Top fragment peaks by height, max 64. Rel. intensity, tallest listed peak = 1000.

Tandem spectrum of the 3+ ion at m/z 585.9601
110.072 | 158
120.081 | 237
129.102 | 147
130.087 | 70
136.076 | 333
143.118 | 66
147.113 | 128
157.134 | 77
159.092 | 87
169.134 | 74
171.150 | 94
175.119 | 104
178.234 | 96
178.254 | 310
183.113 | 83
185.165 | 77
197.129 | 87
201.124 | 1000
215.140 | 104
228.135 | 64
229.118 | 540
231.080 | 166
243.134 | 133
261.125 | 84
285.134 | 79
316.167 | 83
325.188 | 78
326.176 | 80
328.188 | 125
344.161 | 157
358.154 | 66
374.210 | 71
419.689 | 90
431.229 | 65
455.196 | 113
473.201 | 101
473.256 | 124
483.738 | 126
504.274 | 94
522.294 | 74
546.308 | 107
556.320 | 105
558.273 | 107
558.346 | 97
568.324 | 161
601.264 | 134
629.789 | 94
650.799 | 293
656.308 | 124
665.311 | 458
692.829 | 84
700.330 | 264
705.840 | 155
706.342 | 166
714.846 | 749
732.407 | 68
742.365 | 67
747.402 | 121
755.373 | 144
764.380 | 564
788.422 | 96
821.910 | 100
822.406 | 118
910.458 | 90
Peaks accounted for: y1 147.113 | y7 732.407 | y11²⁺ 629.789 | y12²⁺ 665.311 | y13²⁺ 714.846 | y14²⁺ 764.380 | b2 229.118 | b3 328.188 | y1-H2O 129.102 | y1-NH3 130.087 | y12-H2O²⁺ 656.308 | y13-H2O²⁺ 705.840 | y14-H2O²⁺ 755.373 | a2 201.124 | internal PV-CO 169.134 | internal PV 197.129 | imm(Y) 136.076 | imm(W) 159.092 | y13-H2O²⁺ M+1 706.342
What it could be:
1. DLVVAYEPVWAIGTGK with a calcium ion in place of two protons (+37.947 Da); the site is not settled	40%
2. none of these	60%
Measured neutral mass: 1754.858 Da

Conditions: The material is from Moorella thermoacetica ATCC 39073. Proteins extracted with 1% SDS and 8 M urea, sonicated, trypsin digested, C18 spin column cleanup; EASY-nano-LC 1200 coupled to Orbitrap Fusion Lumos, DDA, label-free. The sample: strain: ATCC 39073. The digesting enzyme was trypsin. Note that the data were acquired on Orbitrap Fusion Lumos with HCD fragmentation.